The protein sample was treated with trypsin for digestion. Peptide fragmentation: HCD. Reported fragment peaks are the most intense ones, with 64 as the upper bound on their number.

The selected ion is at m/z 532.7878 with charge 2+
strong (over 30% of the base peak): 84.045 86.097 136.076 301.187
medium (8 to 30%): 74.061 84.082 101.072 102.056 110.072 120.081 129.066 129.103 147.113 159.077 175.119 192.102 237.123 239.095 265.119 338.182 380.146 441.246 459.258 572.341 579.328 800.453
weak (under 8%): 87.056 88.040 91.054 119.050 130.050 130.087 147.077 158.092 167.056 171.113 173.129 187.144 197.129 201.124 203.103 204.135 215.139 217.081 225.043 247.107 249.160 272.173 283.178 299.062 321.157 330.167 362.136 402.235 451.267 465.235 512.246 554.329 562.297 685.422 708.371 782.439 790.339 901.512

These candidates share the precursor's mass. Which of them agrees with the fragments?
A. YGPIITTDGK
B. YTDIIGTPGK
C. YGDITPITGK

B.

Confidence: 0.99
Interpreted peaks:
y1: 147.113
y2: 204.135
y3: 301.187
y4: 402.235
y5: 459.258
y6: 572.341
y7: 685.422
y8: 800.453
b2: 265.119
b3: 380.146
y1-H2O: 129.103
y1-NH3: 130.087
y3-H2O: 283.178
y5-H2O: 441.246
y6-H2O: 554.329
y8-H2O: 782.439
b2-H2O: 247.107
b3-H2O: 362.136
a2: 237.123
internal GT: 159.077
internal IG: 171.113
internal TD: 217.081
internal TDI: 330.167
imm. T: 74.061
imm. K-NH3: 84.082
imm. L/I: 86.097
imm. D: 88.040
imm. Y: 136.076